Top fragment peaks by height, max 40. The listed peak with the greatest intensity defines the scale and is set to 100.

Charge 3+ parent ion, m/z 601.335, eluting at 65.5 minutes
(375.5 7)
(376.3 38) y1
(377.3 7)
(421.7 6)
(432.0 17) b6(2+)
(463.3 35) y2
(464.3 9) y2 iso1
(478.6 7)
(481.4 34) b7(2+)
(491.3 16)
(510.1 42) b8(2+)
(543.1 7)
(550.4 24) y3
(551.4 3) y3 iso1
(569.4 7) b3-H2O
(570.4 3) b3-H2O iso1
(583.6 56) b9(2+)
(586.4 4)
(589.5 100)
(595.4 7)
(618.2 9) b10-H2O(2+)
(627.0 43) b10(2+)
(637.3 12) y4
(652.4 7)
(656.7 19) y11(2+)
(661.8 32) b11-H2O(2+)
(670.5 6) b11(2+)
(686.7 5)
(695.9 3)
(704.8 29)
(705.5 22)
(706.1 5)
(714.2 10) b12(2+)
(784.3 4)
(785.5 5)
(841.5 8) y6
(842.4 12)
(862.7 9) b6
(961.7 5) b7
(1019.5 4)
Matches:
#1 [TMT6plex]-FLPGM[Oxidation]AVGFSSSK[TMT6plex], near certain, 98%
Theoretical neutral mass: 1800.9850 Da | Share of listed intensity explained: 62% | Bond coverage: 8 of 12 | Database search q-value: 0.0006 | Precursor neutral mass: 1800.983 Da | Stretches of unproven order: F1-L2, P3-A6

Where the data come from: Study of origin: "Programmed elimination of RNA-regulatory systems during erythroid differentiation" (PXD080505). Species in the dataset: Homo sapiens and Mus musculus. Sample conditions: material: sorted blood reticulocytes; method: TMT multiplexed, SPS-MS3 with FAIMS; fraction: BPRP fraction 01. Digested with trypsin. Fragmentation type: CID. Fragment m/z values are accurate only to about 0.5.